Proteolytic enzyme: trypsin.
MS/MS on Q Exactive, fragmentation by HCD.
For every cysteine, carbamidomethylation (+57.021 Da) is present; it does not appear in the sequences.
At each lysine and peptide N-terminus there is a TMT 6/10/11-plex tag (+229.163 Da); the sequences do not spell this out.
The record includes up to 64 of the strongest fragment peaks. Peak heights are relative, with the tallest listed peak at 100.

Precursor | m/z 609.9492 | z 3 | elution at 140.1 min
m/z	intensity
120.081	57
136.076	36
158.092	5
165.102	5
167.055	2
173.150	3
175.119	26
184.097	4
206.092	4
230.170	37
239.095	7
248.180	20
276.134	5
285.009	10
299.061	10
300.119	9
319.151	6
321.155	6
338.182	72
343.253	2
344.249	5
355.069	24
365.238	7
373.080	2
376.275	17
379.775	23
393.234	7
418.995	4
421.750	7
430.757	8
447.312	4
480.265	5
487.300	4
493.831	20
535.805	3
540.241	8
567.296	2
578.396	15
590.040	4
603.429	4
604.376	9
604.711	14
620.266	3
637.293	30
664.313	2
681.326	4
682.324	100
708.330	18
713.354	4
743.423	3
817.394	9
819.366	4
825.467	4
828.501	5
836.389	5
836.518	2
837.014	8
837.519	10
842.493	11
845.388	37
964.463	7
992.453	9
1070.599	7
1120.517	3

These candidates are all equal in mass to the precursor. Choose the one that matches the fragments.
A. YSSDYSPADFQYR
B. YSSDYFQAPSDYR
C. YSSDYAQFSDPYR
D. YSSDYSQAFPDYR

It's B: YSSDYFQAPSDYR. How many b and y ions match? 7 for A, 14 for B, 9 for C and 7 for D.

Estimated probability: 0.99
Assigned peaks: F immonium 120.081 | Y immonium 136.076 | y1-NH3 158.092 | y1 175.119 | tag ion 230.170 | internal FQ 276.134 | internal PSD 300.119 | y5²⁺ 319.151 | y2-NH3 321.155 | y2 338.182 | a1 365.238 | b1 393.234 | b2 480.265 | y4 540.241 | b3 567.296 | y5-NH3 620.266 | y5 637.293 | b4-H2O 664.313 | b4 682.324 | y6 708.330 | a5 817.394 | y7-NH3 819.366 | y7 836.389 | b5 845.388 | a6 964.463 | b6 992.453 | b7 1120.517